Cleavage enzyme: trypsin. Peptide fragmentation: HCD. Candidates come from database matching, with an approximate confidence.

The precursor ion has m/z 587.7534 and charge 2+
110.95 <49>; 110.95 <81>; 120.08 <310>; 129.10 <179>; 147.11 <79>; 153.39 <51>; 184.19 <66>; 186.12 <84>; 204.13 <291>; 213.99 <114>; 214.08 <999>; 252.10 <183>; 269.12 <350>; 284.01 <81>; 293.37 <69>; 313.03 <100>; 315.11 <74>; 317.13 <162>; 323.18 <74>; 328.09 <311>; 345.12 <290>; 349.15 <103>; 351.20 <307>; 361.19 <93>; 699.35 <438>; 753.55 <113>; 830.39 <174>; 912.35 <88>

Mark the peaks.
147.11 y1, 204.13 y2, 351.20 y3, 699.35 y6, 830.39 y7, 214.08 b2, 345.12 b3, 129.10 y1-H2O, 186.12 y2-H2O, 328.09 b3-NH3, 317.13 a3, 349.15 int SNF, 120.08 imm F

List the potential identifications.
(ac)-GNMMSNFFGK (secure, 99%)

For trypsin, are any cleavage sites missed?
No missed sites.

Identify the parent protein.
DNA polymerase delta subunit 3 (POLD3, Q15054), residues 232 to 241.

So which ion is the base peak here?
The peak at m/z 214.08 comes from b2, that is, the first 2 residues (GN), charge 1+.